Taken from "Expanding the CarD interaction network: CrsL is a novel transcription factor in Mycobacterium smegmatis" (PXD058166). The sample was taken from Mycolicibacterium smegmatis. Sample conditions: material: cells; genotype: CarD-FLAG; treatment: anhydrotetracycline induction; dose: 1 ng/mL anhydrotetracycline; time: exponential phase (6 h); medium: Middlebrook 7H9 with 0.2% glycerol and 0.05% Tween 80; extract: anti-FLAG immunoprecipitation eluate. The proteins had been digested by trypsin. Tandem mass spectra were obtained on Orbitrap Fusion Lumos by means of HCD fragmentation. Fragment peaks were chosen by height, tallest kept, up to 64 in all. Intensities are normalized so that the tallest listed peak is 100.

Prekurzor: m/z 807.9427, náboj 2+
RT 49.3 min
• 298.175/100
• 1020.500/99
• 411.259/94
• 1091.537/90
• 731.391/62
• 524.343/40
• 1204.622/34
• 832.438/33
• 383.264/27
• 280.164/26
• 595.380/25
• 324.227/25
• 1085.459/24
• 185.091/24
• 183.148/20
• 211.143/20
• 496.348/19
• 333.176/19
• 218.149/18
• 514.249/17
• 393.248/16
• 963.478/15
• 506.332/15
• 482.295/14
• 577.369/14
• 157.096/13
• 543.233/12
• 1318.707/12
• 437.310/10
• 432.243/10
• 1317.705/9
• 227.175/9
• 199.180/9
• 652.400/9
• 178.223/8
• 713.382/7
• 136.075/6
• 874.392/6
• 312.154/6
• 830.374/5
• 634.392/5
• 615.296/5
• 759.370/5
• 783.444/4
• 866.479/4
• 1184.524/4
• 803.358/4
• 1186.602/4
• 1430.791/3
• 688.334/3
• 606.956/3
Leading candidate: SPILLAGMTPTTVDAK
Estimated probability: 99%
Monoisotopic mass: 1613.8698 Da
Precursor mass error: +0.6 ppm
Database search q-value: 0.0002
Observed mass: 1613.871 Da
Identified fragments:
m/z 218.149: y2 +AK
m/z 333.176: y3 +D
m/z 432.243: y4 +V
m/z 731.391: y7 +PTT
m/z 832.438: y8 +T
m/z 963.478: y9 +M
m/z 1020.500: y10 +G
m/z 1091.537: y11 +A
m/z 1204.622: y12 +L
m/z 1317.705: y13 +L
m/z 1430.791: y14 +I
m/z 185.091: b2 +SP
m/z 298.175: b3 +I
m/z 411.259: b4 +L
m/z 524.343: b5 +L
m/z 595.380: b6 +A
m/z 652.400: b7 +G
m/z 783.444: b8 +M
m/z 713.382: y7-H2O
m/z 1186.602: y12-H2O
m/z 280.164: b3-H2O
m/z 393.248: b4-H2O
m/z 506.332: b5-H2O
m/z 577.369: b6-H2O
m/z 634.392: b7-H2O
m/z 866.479: b9-H2O
m/z 157.096: a2
m/z 383.264: a4
m/z 496.348: a5
m/z 183.148: int(PI-CO)
m/z 199.180: int(IL-CO)
m/z 211.143: int(PI)
m/z 227.175: int(IL)
m/z 324.227: int(PIL)
m/z 437.310: int(PILL)
m/z 514.249: int(PTTVD)
m/z 1318.707: y13 isotope